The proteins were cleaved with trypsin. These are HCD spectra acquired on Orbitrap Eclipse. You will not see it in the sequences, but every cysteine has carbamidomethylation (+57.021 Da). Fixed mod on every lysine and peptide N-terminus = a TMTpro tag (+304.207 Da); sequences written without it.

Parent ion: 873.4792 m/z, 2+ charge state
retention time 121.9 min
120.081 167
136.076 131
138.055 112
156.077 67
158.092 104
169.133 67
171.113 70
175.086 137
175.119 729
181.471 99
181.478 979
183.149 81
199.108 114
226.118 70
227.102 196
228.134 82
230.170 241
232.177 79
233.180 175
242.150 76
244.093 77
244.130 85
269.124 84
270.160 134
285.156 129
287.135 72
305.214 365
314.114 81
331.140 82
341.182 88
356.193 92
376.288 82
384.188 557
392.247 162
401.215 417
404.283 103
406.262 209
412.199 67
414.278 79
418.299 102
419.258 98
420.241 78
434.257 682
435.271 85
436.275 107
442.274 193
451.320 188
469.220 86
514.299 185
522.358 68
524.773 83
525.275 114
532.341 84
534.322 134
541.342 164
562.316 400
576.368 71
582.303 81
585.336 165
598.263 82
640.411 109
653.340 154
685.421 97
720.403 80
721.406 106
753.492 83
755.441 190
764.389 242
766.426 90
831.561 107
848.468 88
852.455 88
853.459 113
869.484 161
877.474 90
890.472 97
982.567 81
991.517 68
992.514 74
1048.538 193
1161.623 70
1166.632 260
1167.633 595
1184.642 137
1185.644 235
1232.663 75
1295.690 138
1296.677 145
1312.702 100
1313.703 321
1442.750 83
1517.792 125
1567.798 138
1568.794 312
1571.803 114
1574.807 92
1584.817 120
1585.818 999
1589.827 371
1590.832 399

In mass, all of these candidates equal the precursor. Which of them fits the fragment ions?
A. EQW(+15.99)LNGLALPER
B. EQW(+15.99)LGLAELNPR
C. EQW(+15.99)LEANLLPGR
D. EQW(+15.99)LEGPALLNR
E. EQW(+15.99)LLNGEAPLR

Answer: A
The matched b and y ions number 17 for A, 9 for B, 10 for C, 9 for D and 11 for E.

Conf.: highly likely, 90%
Ion assignments:
175.119,y1
401.215,y3
514.299,y4
585.336,y5
755.441,y7
869.484,y8
982.567,y9
1184.642,y10
1312.702,y11
434.257,b1
562.316,b2
764.389,b3
877.474,b4
991.517,b5
1048.538,b6
1161.623,b7
1232.663,b8
158.092,y1-NH3
287.135,y2-NH3
384.188,y3-NH3
852.455,y8-NH3
1166.632,y10-H2O
406.262,a1
534.322,a2
242.150,internal GLA
285.156,internal LNG
356.193,internal NGLA
305.214,tag ion
992.514,b5 isotope